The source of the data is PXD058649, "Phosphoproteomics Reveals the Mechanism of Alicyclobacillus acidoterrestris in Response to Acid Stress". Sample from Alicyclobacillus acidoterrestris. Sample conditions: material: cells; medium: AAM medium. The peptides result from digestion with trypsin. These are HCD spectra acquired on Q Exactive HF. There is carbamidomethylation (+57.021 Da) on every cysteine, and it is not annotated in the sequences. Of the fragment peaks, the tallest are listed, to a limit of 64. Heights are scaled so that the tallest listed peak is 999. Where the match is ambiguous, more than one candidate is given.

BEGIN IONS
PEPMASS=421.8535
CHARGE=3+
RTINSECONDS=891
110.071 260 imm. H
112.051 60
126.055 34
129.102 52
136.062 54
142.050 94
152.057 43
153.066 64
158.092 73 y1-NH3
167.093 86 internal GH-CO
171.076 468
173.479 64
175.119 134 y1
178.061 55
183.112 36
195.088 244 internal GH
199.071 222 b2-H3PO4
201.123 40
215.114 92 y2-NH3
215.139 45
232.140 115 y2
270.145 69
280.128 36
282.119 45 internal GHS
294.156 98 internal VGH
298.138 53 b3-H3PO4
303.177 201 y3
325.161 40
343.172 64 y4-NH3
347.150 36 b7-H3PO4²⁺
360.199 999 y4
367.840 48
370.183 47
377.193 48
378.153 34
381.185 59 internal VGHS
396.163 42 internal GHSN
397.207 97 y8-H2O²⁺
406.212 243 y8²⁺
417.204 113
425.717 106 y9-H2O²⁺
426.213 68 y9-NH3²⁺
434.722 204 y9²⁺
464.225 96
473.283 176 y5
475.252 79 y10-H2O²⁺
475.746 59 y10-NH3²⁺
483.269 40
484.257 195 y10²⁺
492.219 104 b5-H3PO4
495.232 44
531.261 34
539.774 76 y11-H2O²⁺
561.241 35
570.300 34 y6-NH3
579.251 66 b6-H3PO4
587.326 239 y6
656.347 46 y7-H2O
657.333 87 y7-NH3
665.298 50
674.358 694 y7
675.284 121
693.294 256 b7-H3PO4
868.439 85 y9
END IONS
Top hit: S[+79.9663]EVGHSNIGAGR [0.99]
Chemical formula: C47H79N18O21P
Mass error: -1.4 ppm
Matched intensity: 74%
Backbone bonds with an ion: 10 of 11
Peptide ends: one end was not made by the enzyme
Residues the ladder does not order: S1-E2